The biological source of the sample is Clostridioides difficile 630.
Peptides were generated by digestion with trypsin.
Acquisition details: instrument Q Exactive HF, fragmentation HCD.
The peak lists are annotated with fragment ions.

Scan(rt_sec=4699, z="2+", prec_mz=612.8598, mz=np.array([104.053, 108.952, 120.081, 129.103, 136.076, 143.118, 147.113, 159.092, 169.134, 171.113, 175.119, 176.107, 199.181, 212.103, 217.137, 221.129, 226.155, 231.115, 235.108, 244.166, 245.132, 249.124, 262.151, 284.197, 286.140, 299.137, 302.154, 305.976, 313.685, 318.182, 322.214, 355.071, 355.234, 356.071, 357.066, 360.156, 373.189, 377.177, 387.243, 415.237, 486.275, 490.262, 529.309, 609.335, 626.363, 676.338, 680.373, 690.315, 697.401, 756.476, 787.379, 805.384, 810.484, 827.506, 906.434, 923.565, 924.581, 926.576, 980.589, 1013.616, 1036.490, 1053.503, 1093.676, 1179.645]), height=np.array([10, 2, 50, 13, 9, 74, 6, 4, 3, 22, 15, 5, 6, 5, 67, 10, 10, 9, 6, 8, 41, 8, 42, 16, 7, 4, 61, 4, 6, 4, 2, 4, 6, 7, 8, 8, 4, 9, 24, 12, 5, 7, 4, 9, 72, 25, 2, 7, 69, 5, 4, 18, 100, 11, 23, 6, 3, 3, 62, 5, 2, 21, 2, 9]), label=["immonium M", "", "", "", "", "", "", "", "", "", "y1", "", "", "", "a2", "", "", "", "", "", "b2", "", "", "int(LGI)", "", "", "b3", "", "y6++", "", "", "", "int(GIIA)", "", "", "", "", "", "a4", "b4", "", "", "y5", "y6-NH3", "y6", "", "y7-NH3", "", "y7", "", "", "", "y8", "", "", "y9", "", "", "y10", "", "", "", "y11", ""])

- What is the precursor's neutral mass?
  The neutral mass is 1223.705 Da, from (m/z − 1.00728) × 2.

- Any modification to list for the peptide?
  No, none to report.

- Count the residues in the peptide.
  A total of 12 residues.

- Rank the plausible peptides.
  MLGIIAPSGPLR [0.99]
Probable second peptide in the scan: AVFTEWLDSR (2+, m/z 612.31): b2 171.113, y2 262.151, b3 318.182, y3 377.177, y4 490.262, y5 676.338, y6 805.384, y7 906.434, y8 1053.503